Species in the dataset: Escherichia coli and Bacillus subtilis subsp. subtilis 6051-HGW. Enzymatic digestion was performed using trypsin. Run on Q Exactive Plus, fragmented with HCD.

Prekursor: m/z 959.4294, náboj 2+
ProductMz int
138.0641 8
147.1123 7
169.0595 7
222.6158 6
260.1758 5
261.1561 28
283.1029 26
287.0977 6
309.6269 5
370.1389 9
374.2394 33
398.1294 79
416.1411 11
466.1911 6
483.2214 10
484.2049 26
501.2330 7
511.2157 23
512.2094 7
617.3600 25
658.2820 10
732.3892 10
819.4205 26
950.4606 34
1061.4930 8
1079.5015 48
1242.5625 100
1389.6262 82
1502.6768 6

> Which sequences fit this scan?
EGNDLFYEMSDSGVINK (0.99)

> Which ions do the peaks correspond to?
| m/z | ion |
|---|---|
| 147.1123 | y1 |
| 261.1561 | y2 |
| 374.2394 | y3 |
| 617.3600 | y6 |
| 732.3892 | y7 |
| 819.4205 | y8 |
| 950.4606 | y9 |
| 1079.5015 | y10 |
| 1242.5625 | y11 |
| 1389.6262 | y12 |
| 416.1411 | b4 |
| 1061.4930 | y10-H2O |
| 169.0595 | b2-H2O |
| 283.1029 | b3-H2O |
| 398.1294 | b4-H2O |
| 511.2157 | b5-H2O |
| 658.2820 | b6-H2O |
| 287.0977 | int(GND) |